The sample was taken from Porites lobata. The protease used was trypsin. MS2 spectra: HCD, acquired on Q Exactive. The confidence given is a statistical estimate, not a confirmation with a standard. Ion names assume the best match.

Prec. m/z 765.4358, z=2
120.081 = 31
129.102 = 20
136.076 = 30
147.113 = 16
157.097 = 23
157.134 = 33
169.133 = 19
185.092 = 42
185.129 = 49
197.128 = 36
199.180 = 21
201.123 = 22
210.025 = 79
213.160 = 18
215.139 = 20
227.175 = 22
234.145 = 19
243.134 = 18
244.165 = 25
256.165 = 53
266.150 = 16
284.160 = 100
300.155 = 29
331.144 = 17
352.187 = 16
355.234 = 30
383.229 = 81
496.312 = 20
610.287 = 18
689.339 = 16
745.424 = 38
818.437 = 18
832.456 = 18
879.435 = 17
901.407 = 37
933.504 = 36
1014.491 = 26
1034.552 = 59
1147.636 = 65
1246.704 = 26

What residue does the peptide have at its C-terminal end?
K, that is, lysine.

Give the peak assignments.
147.113: y1, 244.165: y2, 745.424: y7, 832.456: y8, 933.504: y9, 1034.552: y10, 1147.636: y11, 1246.704: y12, 185.092: b2, 284.160: b3, 383.229: b4, 496.312: b5, 129.102: y1-H2O, 266.150: b3-H2O, 157.097: a2, 256.165: a3, 355.234: a4, 169.133: internal PV-CO, 197.128: internal PV, 201.123: internal LS, 213.160: internal VI, 215.139: internal IT, 120.081: imm F

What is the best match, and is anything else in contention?
- SPVVITTSPGLSFPK - confident

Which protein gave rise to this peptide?
Choline/carnitine acyltransferase domain-containing protein (PLOB_00047834, A0ABN8N2P5), residues 152 to 166.

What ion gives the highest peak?
mz=284.160; ion=b3; description=the first 3 residues (SPV), charge 1+

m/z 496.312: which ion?
The ion observed at m/z 496.312 is b5. It represents the first 5 residues (SPVVI), charge 1+.